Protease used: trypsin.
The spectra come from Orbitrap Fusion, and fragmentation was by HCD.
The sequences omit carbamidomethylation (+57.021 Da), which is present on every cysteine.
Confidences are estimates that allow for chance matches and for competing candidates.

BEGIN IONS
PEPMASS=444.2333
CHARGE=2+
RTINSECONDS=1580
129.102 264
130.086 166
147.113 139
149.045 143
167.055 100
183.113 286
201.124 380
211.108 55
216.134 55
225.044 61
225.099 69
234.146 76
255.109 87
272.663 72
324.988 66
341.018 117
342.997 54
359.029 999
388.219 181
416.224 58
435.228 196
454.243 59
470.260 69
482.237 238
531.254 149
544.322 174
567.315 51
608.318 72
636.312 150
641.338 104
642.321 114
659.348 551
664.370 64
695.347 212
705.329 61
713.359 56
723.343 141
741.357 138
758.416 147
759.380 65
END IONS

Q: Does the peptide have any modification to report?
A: No modifications to list.

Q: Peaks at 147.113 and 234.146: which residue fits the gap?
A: Difference 87.033, in line with serine (S) (residue mass 87.032).

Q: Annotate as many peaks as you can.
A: 147.11 (y1), 234.15 (y2), 388.22 (y4), 544.32 (y5), 272.66 (y5++), 659.35 (y6), 758.42 (y7), 741.36 (b7), 129.10 (y1-H2O), 130.09 (y1-NH3), 216.13 (y2-H2O), 641.34 (y6-H2O), 642.32 (y6-NH3), 211.11 (b2-H2O), 482.24 (b4-H2O), 636.31 (b6-H2O), 723.34 (b7-H2O), 201.12 (a2), 713.36 (a7), 435.23 (p-H2O++)

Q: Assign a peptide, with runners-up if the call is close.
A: EVDRPGSK [near certain]